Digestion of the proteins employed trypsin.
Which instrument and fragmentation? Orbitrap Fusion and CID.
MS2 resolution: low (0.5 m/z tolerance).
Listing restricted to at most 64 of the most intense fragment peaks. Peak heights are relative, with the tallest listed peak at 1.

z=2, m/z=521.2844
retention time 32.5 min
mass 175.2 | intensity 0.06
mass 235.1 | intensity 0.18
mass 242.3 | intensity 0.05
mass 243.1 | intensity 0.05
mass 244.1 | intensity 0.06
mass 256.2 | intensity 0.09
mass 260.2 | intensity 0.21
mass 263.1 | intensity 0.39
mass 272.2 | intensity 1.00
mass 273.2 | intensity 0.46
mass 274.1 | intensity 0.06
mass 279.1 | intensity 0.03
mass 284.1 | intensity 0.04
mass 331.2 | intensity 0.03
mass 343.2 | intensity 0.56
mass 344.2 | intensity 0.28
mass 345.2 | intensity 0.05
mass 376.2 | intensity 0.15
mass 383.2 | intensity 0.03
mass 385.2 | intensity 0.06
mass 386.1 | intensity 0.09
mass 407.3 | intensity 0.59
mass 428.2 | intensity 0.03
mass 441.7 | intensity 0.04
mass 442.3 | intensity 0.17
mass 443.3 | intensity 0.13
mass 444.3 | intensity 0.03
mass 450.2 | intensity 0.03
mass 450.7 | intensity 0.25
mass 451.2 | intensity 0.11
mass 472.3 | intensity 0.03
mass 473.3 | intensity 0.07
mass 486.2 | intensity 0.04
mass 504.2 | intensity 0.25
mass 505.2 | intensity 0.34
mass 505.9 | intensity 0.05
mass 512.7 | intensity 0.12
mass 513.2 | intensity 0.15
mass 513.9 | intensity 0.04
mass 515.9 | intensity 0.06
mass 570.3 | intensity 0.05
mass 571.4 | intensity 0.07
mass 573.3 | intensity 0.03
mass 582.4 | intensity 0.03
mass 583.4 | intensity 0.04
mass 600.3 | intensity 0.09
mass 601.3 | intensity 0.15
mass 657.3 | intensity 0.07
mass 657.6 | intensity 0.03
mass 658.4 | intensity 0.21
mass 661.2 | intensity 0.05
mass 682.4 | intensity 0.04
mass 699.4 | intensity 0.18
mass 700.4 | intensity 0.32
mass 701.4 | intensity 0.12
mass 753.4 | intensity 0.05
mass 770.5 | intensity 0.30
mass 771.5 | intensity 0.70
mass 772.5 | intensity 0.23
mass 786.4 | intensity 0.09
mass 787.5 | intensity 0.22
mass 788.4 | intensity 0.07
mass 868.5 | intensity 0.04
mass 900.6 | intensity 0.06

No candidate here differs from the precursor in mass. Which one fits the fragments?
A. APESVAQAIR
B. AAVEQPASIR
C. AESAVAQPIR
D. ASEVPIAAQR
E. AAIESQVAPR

Candidate E, AAIESQVAPR. Matched b and y ions per candidate: 4 for A, 5 for B, 5 for C, 3 for D and 15 for E.

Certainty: 0.99
Fragment assignments:
mz,ion
175.2,y1
256.2,b3
272.2,y2
343.2,y3
385.2,b4
442.3,y4
472.3,b5
570.3,y5
583.4,b6-17
600.3,b6
682.4,b7-17
699.4,b7
753.4,b8-17
770.5,b8
786.4,y7